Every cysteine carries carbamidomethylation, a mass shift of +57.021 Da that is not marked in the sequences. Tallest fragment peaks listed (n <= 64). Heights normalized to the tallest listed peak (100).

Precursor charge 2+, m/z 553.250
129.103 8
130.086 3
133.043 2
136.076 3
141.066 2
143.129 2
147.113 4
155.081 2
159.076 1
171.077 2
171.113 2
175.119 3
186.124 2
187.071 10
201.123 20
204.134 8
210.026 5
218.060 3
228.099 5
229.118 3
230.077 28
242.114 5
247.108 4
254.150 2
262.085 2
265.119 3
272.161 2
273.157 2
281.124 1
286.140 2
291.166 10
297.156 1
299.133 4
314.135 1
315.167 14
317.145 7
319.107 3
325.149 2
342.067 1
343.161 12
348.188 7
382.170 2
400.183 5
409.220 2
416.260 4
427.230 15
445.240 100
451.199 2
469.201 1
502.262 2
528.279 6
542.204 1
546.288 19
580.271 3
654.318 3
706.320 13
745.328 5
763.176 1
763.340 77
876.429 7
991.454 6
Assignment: (carb)-ADIGCTPGSGK, highly likely
Molecular formula: C43H72N14O18S; Explained intensity: 85%; Bond coverage: 10 of 10; Protein match: Complement C3 (C3, P01024); Taxon: Homo sapiens
Peak annotations:
y1-H2O	129.103
y1-NH3	130.086
C(cam) immonium	133.043
y1	147.113
internal-PG	155.081
internal-IG	171.113
y2-H2O	186.124
internal-DI-CO	201.123
y2	204.134
internal-GC	218.060
internal-DI	229.118
b2	230.077
internal-PGS	242.114
internal-CT	262.085
y3-H2O	273.157
internal-DIG	286.140
y3	291.166
internal-PGSG	299.133
a3	315.167
internal-GCT	319.107
b3-H2O	325.149
b3	343.161
y4	348.188
y8^2	382.170
b4	400.183
y5-H2O	427.230
y5	445.240
y6-H2O	528.279
b5-H2O	542.204
y6	546.288
y7	706.320
y8-H2O	745.328
y8	763.340
y9	876.429
y10	991.454

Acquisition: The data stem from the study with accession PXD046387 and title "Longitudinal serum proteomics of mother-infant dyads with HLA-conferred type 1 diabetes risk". Sample origin: Homo sapiens. Conditions of this sample: material: serum; clinical group: HLA-conferred type 1 diabetes risk. Peptides were produced with trypsin as the protease. Spectra from Q Exactive HF, fragmentation method HCD.